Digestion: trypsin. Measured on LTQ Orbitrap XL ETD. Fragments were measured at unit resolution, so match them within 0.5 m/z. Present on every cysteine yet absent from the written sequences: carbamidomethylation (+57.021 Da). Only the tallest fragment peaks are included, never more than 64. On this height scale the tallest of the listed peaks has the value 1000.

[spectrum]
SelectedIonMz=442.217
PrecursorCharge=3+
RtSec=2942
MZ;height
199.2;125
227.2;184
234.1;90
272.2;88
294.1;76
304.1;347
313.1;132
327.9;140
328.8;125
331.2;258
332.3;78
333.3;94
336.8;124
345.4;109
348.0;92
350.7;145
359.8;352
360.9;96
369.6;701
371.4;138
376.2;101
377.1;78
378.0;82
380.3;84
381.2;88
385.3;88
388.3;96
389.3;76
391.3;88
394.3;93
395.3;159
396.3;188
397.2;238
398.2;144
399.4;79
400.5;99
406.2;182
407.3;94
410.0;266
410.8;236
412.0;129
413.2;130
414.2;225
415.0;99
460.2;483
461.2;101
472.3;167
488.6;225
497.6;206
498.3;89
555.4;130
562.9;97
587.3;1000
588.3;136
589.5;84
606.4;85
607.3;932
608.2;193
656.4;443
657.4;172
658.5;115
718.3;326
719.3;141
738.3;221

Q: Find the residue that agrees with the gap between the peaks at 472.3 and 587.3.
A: The gap equals 115.0 and corresponds to aspartate (D), which has a residue mass of 115.0.

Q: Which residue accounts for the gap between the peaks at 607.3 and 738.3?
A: Taking the difference yields 131.0, in agreement with methionine (M), residue mass 131.0.

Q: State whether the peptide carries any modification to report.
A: No, none.

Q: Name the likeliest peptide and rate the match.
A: RAPFDMFEPSK
Confidence: near certain

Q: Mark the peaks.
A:
- b5, 587.3
- y5, 607.3
- y6^2+, 369.6
- y4, 460.2
- b6^2+, 359.8
- y5^2+, 304.1
- b6, 718.3
- y3, 331.2
- y6, 738.3
- y5 iso1, 608.2
- b4, 472.3
- b6 iso1, 719.3
- b5 iso1, 588.3
- y3-18, 313.1
- y4 iso1, 461.2
- y2, 234.1
- b5^2+, 294.1